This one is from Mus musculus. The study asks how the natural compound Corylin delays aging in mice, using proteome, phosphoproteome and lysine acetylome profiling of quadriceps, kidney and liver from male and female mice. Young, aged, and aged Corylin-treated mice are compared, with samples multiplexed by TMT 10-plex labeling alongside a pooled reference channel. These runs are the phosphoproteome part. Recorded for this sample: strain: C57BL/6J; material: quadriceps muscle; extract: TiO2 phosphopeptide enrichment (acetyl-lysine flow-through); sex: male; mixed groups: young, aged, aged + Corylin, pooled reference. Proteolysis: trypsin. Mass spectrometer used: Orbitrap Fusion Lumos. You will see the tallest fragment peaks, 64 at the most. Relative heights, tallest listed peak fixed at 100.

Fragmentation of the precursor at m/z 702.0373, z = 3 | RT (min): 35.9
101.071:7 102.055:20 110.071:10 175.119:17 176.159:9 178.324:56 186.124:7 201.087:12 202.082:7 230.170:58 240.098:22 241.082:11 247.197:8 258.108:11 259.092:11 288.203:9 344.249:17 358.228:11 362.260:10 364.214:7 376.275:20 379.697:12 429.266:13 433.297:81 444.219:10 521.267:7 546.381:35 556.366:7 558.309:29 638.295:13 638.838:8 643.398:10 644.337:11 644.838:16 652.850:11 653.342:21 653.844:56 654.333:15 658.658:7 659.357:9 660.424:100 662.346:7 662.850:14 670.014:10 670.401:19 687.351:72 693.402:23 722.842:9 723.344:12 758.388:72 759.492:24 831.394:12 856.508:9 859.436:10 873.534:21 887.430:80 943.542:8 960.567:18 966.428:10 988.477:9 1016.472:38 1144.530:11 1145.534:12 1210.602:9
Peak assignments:
ion	m/z
y1+ +K(+229.16)	376.275
y3+ +VA	546.381
y4+ +N	660.424
y5+ +V	759.492
y6+ +N	873.534
y7+ +S	960.567
b1+ +(+229.16)-Q	358.228
b2+ +A	429.266
b3+ +E	558.309
b4+ +E	687.351
b5+ +A	758.388
b6+ +E	887.430
b7+ +E	1016.472
b8+ +Q	1144.530
y4-NH3+	643.398
y6-NH3+	856.508
y7-NH3+	943.542
a4+	659.357
a6+	859.436
a7+	988.477
AE internal	201.087
SN internal	202.082
EQ-H2O internal	240.098
EE-H2O internal	241.082
EQ internal	258.108
EE internal	259.092
imm Q	101.071
imm E	102.055
cleaved tag	230.170
b8+ 13C	1145.534
Match: (+229.16)-QAEEAEEQSNVNVAK(+229.16) (0.75) or none of these (0.25)
Measured neutral mass: 2103.090 Da